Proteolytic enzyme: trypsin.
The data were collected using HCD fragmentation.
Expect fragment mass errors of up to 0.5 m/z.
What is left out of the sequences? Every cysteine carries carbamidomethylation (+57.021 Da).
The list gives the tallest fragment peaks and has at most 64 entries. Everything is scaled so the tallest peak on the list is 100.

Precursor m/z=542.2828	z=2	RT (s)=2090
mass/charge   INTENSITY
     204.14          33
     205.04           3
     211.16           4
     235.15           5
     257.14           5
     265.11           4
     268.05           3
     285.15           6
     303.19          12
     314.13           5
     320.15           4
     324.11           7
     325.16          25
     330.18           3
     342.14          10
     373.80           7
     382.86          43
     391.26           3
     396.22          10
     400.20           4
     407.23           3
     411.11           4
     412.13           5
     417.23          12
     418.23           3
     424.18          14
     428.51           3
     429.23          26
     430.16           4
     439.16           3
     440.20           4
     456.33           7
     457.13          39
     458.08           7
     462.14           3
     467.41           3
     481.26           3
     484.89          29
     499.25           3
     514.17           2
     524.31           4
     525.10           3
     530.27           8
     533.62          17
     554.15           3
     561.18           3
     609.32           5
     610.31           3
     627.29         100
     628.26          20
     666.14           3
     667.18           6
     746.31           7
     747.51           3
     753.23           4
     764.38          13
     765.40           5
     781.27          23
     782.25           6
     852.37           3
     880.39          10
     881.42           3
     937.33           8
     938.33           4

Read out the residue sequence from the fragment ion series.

Charge 2+ and m/z 542.2828 put the neutral mass of the precursor at 1082.551 Da.

Take water plus a proton (19.018) as the start and read the y series from the C-terminus:
y2 204.14: +185.12 = a gap consistent with A + N, or G + K/Q
y3 303.19: +99.05 = V
y4 417.23: +114.04 = N
y5 530.27: +113.04 = L/I
y6 627.29: +97.02 = P
y7 764.38: +137.09 = H
Remainder from the last y ion to MH+: 319.18 = a gap consistent with R + Y

b series, N-terminal residue first, counted from a proton (1.007):
b? 320.15: +319.14 = a gap consistent with R + Y
b? 457.13: +136.98 = H
b? 554.15: +97.02 = P
b? 667.18: +113.03 = L/I
b? 781.27: +114.09 = N
b? 880.39: +99.12 = V
b? 937.33: +56.94 = G
From the final b ion to the whole peptide (MH+ minus water): 128.22 = K/Q

Together the steps give [319.14 Da]HPLNVG(K/Q), with each open stretch written as its mass. L stands for leucine or isoleucine, which have the same mass.

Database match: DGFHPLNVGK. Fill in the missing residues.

DGF accounts for the 319.14 gap (calc. 319.117).
The peptide's calculated mass is 1082.551 Da.

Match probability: 99%
Labelled peaks: 204.14: y(2) | 303.19: y(3) | 417.23: y(4) | 530.27: y(5) | 627.29: y(6) | 764.38: y(7) | 382.86: y(7) 2+ | 484.89: y(9) 2+ | 320.15: b(3) | 457.13: b(4) | 554.15: b(5) | 667.18: b(6) | 781.27: b(7) | 880.39: b(8) | 937.33: b(9) | 285.15: y(3)-H2O | 400.20: y(4)-NH3 | 609.32: y(6)-H2O | 439.16: b(4)-H2O | 429.23: a(4) | 852.37: a(8) | 418.23: y(4) isotope | 458.08: b(4) isotope | 628.26: y(6) isotope | 765.40: y(7) isotope | 782.25: b(7) isotope | 881.42: b(8) isotope | 938.33: b(9) isotope